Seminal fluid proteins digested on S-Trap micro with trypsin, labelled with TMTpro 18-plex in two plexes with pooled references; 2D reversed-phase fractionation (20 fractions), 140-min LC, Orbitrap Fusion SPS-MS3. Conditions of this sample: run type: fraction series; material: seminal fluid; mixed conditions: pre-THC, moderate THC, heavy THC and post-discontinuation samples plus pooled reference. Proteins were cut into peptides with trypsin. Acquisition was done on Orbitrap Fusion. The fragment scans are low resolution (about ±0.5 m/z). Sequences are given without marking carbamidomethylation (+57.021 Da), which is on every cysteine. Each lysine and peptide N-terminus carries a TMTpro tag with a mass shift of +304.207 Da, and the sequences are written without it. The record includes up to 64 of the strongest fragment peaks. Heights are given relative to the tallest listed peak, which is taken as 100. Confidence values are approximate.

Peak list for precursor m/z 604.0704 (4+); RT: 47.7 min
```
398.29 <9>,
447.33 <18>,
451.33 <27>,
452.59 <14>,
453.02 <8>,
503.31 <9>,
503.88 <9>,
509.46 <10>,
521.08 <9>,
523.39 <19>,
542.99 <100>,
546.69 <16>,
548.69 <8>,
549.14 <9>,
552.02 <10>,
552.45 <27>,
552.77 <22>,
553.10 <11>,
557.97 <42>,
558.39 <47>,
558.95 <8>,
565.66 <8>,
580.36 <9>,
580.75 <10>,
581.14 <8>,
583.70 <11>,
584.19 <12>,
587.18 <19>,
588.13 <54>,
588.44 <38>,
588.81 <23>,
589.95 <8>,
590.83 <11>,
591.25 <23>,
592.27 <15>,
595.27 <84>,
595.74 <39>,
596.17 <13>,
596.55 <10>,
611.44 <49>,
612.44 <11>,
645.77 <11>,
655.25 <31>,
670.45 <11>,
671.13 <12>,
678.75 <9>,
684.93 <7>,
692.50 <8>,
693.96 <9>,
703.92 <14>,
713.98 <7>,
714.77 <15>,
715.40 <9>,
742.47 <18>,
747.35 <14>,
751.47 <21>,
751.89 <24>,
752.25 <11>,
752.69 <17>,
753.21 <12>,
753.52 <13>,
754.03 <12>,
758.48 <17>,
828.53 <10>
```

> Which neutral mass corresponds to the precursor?
2412.252 Da, i.e. (m/z − 1.00728) × 4.

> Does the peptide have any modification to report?
Yes. Mods: oxidation on M10.

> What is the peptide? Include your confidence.
1. GNKHMYSTQM[Oxidation]CK: 0.98

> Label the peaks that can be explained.
y1: 451.33
y2: 611.44
y2 M+1: 612.44
b11+++: 655.25
b6++: 670.45
b7++: 713.98
y3: 758.48
b9++: 828.53

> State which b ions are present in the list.
b6, b7, b9 and b11.

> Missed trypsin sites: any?
1, C-terminal to K3.

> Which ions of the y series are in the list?
y1, y2 and y3.

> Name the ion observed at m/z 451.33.
m/z 451.33 is due to y1, that is, the last residue (K), charge 1+.